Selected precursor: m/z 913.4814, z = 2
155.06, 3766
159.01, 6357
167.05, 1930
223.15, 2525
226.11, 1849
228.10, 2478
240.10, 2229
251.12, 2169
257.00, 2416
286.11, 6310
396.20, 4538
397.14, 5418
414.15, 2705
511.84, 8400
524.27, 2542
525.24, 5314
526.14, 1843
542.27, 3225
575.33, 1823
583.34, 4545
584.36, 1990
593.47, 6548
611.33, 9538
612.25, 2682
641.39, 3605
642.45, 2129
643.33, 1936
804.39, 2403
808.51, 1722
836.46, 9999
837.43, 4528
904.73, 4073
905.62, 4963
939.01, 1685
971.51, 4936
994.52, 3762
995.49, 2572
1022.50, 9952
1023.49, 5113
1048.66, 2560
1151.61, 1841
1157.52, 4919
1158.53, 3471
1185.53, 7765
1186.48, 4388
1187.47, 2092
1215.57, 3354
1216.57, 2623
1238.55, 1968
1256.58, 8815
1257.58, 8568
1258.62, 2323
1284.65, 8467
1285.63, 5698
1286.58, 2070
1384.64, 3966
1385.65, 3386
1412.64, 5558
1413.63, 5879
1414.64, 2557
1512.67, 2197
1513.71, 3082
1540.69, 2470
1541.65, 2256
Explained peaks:
y(1)	155.06
y(2)	286.11
y(3)	414.15
y(4)	542.27
y(5)	641.39
y(6)	804.39
y(9)	1215.57
b(5)	611.33
b(7)	836.46
b(8)	1022.50
b(8) 2+	511.84
b(9)	1185.53
b(10)	1284.65
b(11)	1412.64
b(12)	1540.69
y(3)-H2O	396.20
y(4)-H2O	524.27
a(5)	583.34
precursor-H2O 2+	904.73
immonium W	159.01
b(5) isotope	612.25
b(7) isotope	837.43
b(8) isotope	1023.49
b(9) isotope	1186.48
y(9) isotope	1216.57
b(10) isotope	1285.63
b(11) isotope	1413.63
b(12) isotope	1541.65
Call: R[Label:13C(6)15N(4)]PTFVPQWYVQQMK[Label:13C(6)15N(2)] - almost certain
Modifications: a heavy SILAC label on R1 and a heavy SILAC label on K14
Formula: C73[13C]12H126N16[15N]6O20S
Theoretical neutral mass: 1824.9464 Da
Matched intensity: 55%
Bonds covered: 8 of 13
From protein: Zinc finger CCCH-type antiviral protein 1 (ZC3HAV1, Q7Z2W4)
Protein positions: 682-695
Organism: Homo sapiens
Observed mass: 1824.948 Da
Order taken from the database: R1-V5, P6-Q7

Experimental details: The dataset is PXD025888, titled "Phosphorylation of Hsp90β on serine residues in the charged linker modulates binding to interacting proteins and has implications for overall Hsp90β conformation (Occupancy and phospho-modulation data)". The specimen is from Homo sapiens. Instrument of acquisition: Orbitrap Fusion. Low-resolution MS/MS; allow 0.5 m/z on fragment masses.